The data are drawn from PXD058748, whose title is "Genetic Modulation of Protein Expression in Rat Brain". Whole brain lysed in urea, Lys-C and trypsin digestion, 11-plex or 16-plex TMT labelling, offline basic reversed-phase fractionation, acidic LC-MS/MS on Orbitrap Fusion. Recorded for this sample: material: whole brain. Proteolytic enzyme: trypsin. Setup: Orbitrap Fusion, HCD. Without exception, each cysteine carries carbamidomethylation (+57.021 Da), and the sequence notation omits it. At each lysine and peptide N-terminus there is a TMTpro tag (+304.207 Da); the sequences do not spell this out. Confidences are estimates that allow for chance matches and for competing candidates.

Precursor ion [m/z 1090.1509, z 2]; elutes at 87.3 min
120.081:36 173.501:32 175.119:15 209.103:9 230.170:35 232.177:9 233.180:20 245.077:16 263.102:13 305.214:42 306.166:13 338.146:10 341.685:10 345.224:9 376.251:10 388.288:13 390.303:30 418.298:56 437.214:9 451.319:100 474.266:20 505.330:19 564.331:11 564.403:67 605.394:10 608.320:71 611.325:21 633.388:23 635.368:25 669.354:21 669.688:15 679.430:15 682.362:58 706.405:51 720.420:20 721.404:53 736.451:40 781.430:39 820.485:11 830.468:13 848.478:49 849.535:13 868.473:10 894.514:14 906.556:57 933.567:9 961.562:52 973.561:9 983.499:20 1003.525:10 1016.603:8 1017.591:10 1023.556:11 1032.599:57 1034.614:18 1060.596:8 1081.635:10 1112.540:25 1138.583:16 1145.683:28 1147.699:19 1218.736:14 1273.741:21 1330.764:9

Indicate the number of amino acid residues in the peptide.
15 amino acid residues.

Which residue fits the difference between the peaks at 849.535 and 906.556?
The gap comes to 57.021. The residue that fits is glycine (G), residue mass 57.021.

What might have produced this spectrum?
LSQSQLALQGLGDLK (confidence 99%)

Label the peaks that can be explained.
| m/z | ion |
|---|---|
| 305.214 | whole tag |
| 390.303 | a1 |
| 418.298 | b1 |
| 451.319 | y1 |
| 505.330 | b2 |
| 564.403 | y2 |
| 605.394 | a3 |
| 633.388 | b3 |
| 679.430 | y3 |
| 720.420 | b4 |
| 736.451 | y4 |
| 820.485 | a5 |
| 830.468 | b5-H2O |
| 848.478 | b5 |
| 849.535 | y5 |
| 906.556 | y6 |
| 933.567 | a6 |
| 961.562 | b6 |
| 1016.603 | y7-H2O |
| 1017.591 | y7-NH3 |
| 1032.599 | b7 |
| 1034.614 | y7 |
| 1081.635 | precursor-NH3 2+ |
| 1145.683 | b8 |
| 1147.699 | y8 |
| 1218.736 | y9 |
| 1273.741 | b9 |
| 1330.764 | b10 |

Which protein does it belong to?
histidine--tRNA ligase (Hars2, F1M9C9), residues 291 to 305 (other genes whose proteins hold it: 2).

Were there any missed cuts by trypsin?
The peptide contains none.

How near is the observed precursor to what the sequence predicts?
Using the theoretical m/z of 1090.1507, one obtains an error of +0.2 ppm.